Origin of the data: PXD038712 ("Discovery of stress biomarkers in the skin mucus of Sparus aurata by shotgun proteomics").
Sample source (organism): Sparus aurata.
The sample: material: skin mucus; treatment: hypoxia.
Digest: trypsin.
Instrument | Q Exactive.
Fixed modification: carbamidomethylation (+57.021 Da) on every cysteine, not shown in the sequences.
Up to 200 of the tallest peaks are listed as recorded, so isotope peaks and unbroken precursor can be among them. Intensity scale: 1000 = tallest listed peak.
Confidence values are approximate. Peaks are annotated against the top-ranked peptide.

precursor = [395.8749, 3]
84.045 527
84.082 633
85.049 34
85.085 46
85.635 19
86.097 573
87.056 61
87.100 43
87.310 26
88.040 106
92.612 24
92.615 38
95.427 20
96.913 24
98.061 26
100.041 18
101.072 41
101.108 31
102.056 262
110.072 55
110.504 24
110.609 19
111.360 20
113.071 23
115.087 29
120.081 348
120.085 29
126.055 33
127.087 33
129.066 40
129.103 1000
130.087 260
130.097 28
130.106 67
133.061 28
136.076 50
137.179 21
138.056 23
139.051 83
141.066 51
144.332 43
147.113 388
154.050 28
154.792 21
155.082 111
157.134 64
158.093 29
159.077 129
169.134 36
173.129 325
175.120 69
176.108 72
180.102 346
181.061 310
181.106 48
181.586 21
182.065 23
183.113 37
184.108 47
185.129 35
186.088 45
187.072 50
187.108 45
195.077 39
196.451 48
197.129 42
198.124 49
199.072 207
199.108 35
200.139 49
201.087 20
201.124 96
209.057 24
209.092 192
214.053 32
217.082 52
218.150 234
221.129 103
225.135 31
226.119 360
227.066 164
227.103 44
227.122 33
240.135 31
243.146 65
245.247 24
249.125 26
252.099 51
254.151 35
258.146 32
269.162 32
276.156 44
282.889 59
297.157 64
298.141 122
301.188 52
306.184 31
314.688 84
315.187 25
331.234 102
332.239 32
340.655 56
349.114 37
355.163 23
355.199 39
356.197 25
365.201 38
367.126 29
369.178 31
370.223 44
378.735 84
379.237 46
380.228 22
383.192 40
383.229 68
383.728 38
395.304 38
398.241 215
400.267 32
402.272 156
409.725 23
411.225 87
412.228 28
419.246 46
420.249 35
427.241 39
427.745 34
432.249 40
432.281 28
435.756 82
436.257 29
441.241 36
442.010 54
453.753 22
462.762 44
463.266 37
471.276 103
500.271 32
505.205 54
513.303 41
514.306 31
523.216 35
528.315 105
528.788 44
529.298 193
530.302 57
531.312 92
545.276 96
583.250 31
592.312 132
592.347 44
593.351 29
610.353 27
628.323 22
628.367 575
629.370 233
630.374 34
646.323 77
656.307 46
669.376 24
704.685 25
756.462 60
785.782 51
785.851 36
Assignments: 147.113 y1, 218.150 y2, 331.234 y3, 402.272 y4, 531.312 y5, 628.367 y6, 314.688 y6++, 756.462 y7, 378.735 y7++, 435.756 y8++, 471.276 y9++, 528.788 y10++, 129.103 y1-H2O, 130.087 y1-NH3, 200.139 y2-H2O, 201.124 y2-NH3, 513.303 y5-H2O, 610.353 y6-H2O, 370.223 y7-NH3++, 427.241 y8-NH3++, 462.762 y9-NH3++, 227.066 b2-H2O, 102.056 a1, 217.082 a2, 298.141 internal PEA, 355.199 internal KPE, 411.225 internal PEAL, 84.045 imm. E-H2O, 84.082 imm. K-NH3, 86.097 imm. L/I, 87.056 imm. N, 88.040 imm. D, 101.108 imm. K, 85.049 imm. E-H2O iso1, 85.085 imm. K-NH3 iso1, 87.100 imm. L/I iso1, 130.106 y1-H2O iso1, 315.187 y6++ iso1, 332.239 y3 iso1, 379.237 y7++ iso1, 412.228 internal PEAL iso1, 427.745 y8-NH3++ iso1, 436.257 y8++ iso1, 463.266 y9-NH3++ iso1, 629.370 y6 iso1, 630.374 y6 iso2
Peptide call: EDANKPEALAK
Confidence: firm, 99%
Mods: none; Mass error: -0.7 ppm; Explained intensity: 50%; Backbone bonds with an ion: 10 of 10; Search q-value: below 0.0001; Species: Sparus aurata; Observed mass: 1184.603 Da; Order not fixed by the main ion series: none